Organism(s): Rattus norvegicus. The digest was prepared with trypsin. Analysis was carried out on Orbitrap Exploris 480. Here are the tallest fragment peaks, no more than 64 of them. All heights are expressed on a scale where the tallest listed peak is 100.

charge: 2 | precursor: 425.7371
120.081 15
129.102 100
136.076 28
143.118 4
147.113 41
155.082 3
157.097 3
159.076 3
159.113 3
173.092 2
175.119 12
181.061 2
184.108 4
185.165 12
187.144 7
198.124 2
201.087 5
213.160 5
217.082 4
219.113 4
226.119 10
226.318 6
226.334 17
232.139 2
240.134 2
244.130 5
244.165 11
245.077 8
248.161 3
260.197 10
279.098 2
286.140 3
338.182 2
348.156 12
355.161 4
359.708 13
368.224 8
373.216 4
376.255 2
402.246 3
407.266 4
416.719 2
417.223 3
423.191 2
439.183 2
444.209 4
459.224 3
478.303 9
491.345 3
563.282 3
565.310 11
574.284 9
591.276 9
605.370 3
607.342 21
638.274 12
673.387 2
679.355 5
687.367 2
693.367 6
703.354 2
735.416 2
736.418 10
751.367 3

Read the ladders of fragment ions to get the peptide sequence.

The uncharged mass of the precursor at m/z 425.7371 (2+) is 849.460 Da.

Here is the y series, read from the C-terminus and starting from water plus a proton (19.018):
y1 147.113: +128.095 = K
y2 260.197: +113.084 = L/I
y3 407.266: +147.069 = F
y4 478.303: +71.037 = A
y5 607.342: +129.039 = E
Mass difference, last y ion to MH+: 243.12 = a mass that would fit D + K, or R + S

Starting from a proton (1.007), the b series reads from the N-terminus:
b2 244.130: +243.123 = a mass that would fit D + K, or R + S
b4 444.209: +200.079 = a mass that would fit A + E
b5 591.276: +147.067 = F
The gap from the last b ion to the whole peptide (MH+, less water) is 241.18, which corresponds to a mass that would fit K + L/I

So far the sequence reads (243.123 Da)EAFLK, with masses in place of the unread parts. Each L may be isoleucine.

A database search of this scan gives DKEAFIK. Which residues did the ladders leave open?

The gap of 243.123 is DK, calculated 243.122.
Total: 849.460 Da calculated, 849.460 Da from the precursor.

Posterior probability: 0.99
Fragment ions: 147.113 -> y1 | 260.197 -> y2 | 407.266 -> y3 | 478.303 -> y4 | 607.342 -> y5 | 368.224 -> y6++ | 244.130 -> b2 | 444.209 -> b4 | 591.276 -> b5 | 129.102 -> y1-H2O | 359.708 -> y6-NH3++ | 226.119 -> b2-H2O | 355.161 -> b3-H2O | 563.282 -> a5 | 417.223 -> precursor-NH3++ | 348.156 -> internal-EAF | 120.081 -> Imm-F